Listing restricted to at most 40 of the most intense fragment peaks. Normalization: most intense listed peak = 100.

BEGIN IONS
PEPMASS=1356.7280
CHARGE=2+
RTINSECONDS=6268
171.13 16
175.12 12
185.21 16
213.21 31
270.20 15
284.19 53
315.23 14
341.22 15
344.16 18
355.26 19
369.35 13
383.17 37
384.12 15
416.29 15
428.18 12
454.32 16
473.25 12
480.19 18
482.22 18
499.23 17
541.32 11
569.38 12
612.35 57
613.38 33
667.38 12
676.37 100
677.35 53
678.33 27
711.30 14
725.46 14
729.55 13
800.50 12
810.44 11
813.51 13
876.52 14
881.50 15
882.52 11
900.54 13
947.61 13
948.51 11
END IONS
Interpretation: LVAVVSDGSAVLGLGDIGAAASLPVM(ox)EGK
Certainty: 0.90
Chemical formula: C118H202N30O40S
Calculated mass: 2711.4415 Da
Share of listed intensity explained: 55%
Bond coverage: 9 of 28
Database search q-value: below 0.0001
Observed mass: 2711.441 Da
Order not shown by the fragments: L1-V2, D7-A20, S22-L23, P24-V25, M26-K29
Peak annotations:
mz,ion
185.21,a2
213.21,b2
284.19,b3
315.23,y3-H2O
355.26,a4
383.17,b4
454.32,a5
480.19,y4
482.22,b5
541.32,a6
569.38,b6
676.37,y6
677.35,y6 M+1
800.50,a9
810.44,b9-H2O
876.52,y8
881.50,b10-H2O
947.61,y9

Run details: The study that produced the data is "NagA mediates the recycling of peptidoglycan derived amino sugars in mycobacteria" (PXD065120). Taxon: Mycolicibacterium smegmatis. Sample details: material: whole cells; medium: Middlebrook 7H9; time: mid-exponential phase (OD600 0.8); genotype: nagA deletion mutant. Proteolysis was carried out with trypsin. The experiment used Orbitrap Fusion as its mass spectrometer. Expect fragment mass errors of up to 0.5 m/z.